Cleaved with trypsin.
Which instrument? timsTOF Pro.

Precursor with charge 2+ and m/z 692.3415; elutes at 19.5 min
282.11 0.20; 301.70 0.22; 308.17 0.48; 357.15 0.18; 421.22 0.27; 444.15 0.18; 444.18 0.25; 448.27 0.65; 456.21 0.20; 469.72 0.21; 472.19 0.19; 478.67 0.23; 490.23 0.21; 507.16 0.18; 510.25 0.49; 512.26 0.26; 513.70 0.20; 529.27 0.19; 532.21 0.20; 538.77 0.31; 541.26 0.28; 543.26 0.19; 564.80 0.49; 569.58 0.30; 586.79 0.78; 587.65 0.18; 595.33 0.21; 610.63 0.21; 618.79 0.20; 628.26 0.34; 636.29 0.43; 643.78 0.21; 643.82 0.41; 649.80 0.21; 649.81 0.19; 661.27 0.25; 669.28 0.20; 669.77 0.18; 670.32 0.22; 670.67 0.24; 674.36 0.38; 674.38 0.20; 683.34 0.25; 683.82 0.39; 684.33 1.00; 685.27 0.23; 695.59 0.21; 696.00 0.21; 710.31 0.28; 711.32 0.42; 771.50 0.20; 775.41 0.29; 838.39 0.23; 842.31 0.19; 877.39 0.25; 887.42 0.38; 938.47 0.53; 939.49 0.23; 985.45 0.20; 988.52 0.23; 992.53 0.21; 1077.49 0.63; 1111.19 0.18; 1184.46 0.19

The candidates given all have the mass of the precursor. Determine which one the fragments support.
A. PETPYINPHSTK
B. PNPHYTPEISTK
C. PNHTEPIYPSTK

B

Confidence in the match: 99%
Peak identities: 448.27 = y4; 529.27 = y9-H2O++; 586.79 = y10++; 643.82 = y11++; 674.36 = y6; 683.34 = parent-H2O++; 683.82 = parent-NH3++; 710.31 = b6; 775.41 = y7; 938.47 = y8